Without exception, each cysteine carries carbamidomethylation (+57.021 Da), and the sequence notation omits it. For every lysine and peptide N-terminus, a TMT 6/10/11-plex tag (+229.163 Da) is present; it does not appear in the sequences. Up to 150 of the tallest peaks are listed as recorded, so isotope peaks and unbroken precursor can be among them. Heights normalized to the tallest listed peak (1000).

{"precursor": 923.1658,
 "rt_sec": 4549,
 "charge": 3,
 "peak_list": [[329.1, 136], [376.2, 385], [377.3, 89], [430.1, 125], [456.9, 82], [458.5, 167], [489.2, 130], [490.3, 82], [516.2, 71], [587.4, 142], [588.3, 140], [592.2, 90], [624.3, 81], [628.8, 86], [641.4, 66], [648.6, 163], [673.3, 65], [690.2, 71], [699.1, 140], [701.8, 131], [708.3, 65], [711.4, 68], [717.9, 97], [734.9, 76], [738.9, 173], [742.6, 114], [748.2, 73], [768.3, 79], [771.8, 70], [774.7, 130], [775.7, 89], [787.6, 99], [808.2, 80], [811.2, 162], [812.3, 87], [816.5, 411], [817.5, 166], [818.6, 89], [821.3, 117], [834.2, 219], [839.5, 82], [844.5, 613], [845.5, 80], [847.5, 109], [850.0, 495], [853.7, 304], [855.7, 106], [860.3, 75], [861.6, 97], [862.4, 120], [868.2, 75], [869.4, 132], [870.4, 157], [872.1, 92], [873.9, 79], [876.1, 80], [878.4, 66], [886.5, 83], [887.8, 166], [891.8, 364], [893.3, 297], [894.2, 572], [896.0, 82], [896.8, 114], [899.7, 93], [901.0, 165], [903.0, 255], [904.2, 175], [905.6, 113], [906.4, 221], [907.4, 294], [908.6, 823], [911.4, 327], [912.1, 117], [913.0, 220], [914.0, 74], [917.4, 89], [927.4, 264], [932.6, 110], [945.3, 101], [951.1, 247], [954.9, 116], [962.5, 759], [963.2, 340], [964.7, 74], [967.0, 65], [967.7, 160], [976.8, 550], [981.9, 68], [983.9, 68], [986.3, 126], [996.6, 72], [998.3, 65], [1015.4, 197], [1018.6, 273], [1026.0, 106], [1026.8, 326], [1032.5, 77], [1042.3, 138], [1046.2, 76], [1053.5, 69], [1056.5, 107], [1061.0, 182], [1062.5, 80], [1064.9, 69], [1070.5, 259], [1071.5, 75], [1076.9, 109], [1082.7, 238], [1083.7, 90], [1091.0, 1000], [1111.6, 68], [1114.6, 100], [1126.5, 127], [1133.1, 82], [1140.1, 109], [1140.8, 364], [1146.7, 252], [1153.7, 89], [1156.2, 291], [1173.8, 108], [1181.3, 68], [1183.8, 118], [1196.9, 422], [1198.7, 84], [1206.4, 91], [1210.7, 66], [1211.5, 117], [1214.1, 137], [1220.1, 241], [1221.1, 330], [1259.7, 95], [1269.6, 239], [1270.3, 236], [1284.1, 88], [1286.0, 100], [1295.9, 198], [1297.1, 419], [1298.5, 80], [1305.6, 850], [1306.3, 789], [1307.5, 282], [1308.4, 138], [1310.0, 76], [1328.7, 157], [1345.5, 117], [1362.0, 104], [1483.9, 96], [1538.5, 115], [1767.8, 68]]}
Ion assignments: no ion series assigned
Ranked matches: no reliable match
Neutral mass: 2766.476 Da

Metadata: Species: Homo sapiens. Sample conditions: material: cell line lysate. The digest was prepared with trypsin. Run on Orbitrap Fusion, fragmented with CID. MS2 resolution: low (0.5 m/z tolerance).